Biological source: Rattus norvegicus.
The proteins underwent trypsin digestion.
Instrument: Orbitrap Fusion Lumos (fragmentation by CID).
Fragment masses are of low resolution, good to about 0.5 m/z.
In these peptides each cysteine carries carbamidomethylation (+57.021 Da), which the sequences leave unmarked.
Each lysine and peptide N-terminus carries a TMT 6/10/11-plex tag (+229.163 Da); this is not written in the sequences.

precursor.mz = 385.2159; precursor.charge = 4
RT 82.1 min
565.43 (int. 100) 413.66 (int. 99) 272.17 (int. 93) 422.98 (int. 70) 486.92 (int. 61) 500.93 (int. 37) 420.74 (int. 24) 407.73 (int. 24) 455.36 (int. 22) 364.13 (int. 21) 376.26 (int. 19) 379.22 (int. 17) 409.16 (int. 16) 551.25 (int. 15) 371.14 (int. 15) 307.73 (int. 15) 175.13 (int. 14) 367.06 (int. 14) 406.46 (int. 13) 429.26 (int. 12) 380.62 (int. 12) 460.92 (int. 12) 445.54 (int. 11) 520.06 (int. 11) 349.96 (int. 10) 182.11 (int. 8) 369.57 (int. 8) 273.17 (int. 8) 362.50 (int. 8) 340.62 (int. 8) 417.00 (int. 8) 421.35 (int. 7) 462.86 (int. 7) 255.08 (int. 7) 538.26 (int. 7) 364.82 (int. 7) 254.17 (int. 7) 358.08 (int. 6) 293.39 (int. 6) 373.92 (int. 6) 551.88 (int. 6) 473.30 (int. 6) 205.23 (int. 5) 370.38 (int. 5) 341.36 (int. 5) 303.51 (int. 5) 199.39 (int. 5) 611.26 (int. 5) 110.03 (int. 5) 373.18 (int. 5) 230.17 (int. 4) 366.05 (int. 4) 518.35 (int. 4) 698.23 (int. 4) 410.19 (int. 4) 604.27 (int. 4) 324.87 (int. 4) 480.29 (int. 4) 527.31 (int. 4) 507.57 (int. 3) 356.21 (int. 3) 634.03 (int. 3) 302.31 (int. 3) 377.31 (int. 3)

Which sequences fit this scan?
RVEILCEHPR
Assignment confidence: confident, 99%

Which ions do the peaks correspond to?
110.03 = imm(H), 175.13 = y1, 254.17 = y2-H2O, 272.17 = y2, 307.73 = b3 2+, 349.96 = y5 2+, 406.46 = y6 2+, 409.16 = y3, 410.19 = y3 isotope, 420.74 = b5 2+, 422.98 = b8 3+, 455.36 = b9 3+, 462.86 = y7 2+, 500.93 = b6 2+, 527.31 = y8 2+, 538.26 = y4, 565.43 = b7 2+, 634.03 = b8 2+, 698.23 = y5

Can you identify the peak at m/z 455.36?
The peak at m/z 455.36 belongs to b9 3+, i.e. the first 9 residues (RVEILCEHP), charge 3+.

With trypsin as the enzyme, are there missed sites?
Cleavage was missed after R1, for a total of 1.

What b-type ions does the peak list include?
b3, b5, b6, b7, b8 and b9.